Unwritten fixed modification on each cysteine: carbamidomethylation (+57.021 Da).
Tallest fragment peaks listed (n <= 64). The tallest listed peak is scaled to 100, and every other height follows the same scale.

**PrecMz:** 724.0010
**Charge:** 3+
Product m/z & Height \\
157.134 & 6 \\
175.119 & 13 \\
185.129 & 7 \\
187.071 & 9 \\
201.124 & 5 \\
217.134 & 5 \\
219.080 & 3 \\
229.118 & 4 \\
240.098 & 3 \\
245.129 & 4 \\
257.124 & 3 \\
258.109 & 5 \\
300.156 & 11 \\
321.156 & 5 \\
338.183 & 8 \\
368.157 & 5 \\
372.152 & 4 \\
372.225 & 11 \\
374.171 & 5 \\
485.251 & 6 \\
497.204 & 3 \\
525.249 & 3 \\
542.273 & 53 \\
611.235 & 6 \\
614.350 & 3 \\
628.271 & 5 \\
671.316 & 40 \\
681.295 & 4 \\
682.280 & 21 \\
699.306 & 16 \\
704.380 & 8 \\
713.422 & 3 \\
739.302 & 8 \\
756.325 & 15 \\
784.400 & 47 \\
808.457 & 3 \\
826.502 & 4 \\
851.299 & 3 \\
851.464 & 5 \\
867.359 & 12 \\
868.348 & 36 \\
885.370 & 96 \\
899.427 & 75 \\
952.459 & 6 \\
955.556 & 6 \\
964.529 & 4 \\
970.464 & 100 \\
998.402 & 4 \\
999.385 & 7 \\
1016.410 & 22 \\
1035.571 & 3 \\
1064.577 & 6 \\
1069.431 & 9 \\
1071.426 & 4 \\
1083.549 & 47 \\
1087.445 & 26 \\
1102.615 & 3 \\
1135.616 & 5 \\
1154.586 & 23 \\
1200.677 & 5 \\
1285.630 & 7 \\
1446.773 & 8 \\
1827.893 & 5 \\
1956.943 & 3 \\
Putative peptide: QQQENAGEMALADLEGFYR - 99%
Mods: none
Formula: C92H140N26O33S
Monoisotopic mass: 2168.9797 Da
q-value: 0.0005
Source protein: Arginine--tRNA ligase (argS, A0ABD0BUD5)
Residues whose order the peaks leave open: Q3-N5
Marked peaks: 157.134 -> internal-AL-CO, 175.119 -> y1, 185.129 -> internal-AL, 187.071 -> internal-GE, 201.124 -> internal-DL-CO, 229.118 -> internal-DL, 240.098 -> b2-NH3, 257.124 -> b2, 258.109 -> internal-QE, 300.156 -> internal-LAD, 321.156 -> y2-NH3, 338.183 -> y2, 368.157 -> b3-NH3, 372.152 -> internal-QEN, 485.251 -> y3, 497.204 -> b4-NH3, 525.249 -> y4-NH3, 542.273 -> y4, 628.271 -> b5, 671.316 -> y5, 681.295 -> b6-H2O, 682.280 -> b6-NH3, 699.306 -> b6, 739.302 -> b7-NH3, 756.325 -> b7, 784.400 -> y6, 867.359 -> b8-H2O, 868.348 -> b8-NH3, 885.370 -> b8, 899.427 -> y7, 952.459 -> y8-H2O, 970.464 -> y8, 998.402 -> b9-H2O, 999.385 -> b9-NH3, 1016.410 -> b9, 1069.431 -> b10-H2O, 1083.549 -> y9, 1087.445 -> b10, 1154.586 -> y10, 1285.630 -> y11

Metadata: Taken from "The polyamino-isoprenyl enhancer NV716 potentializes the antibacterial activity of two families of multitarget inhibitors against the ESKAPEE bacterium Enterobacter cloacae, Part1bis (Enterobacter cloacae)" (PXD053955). In terms of species, the sample is from Enterobacter cloacae. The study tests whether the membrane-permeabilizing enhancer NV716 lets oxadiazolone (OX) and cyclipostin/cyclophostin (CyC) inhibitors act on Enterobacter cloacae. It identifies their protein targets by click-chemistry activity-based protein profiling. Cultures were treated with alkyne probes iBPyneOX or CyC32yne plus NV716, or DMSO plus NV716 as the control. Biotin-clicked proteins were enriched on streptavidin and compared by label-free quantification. Experimental condition: strain: ATCC 23355; material: cell lysate; extract: streptavidin enrichment of click-labelled proteins. The digesting enzyme was trypsin. The spectra were recorded on Q Exactive Plus. These are deconvoluted peaks, so an ion of higher charge, the precursor included, can appear at its 1+ m/z.